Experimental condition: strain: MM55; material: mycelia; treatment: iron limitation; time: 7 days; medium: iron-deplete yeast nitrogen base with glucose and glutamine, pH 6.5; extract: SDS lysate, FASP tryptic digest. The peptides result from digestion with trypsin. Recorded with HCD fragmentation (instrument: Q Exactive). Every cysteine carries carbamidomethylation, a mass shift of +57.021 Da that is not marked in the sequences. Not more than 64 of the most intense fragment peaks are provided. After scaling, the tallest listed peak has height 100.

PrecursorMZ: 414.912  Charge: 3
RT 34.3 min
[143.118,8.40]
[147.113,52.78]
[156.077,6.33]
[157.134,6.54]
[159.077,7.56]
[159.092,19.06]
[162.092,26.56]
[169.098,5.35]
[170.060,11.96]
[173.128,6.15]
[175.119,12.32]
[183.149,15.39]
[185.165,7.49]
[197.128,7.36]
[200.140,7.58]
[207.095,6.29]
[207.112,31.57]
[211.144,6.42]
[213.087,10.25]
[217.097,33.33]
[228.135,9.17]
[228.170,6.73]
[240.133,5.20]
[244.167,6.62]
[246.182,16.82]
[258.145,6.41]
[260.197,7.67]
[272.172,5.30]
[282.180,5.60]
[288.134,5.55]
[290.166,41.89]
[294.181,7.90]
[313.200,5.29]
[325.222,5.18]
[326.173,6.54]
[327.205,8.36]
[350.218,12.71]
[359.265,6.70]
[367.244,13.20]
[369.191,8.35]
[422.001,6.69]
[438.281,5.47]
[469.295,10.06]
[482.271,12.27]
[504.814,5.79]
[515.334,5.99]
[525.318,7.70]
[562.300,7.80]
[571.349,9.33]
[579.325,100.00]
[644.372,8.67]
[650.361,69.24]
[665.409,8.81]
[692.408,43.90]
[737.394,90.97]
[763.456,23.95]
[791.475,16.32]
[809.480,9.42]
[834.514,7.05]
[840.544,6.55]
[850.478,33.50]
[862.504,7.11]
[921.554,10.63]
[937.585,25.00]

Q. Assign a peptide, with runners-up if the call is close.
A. {"FSAPIRPDIVK": "99%"}

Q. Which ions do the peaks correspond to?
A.
internal-PIRPD: 579.325
y1: 147.113
internal-PIRPDI: 692.408
b2-H2O: 217.097
a2: 207.112
y8: 937.585
y2: 246.182
internal-PIR: 367.244
internal-IRPD: 482.271
y8++: 469.295
y5: 571.349
internal-RPD: 369.191
y2-H2O: 228.170
y3: 359.265
internal-PDI: 326.173
y9++: 504.814
internal-API: 282.180
b3-H2O: 288.134
internal-APIR: 438.281
y8+++: 313.200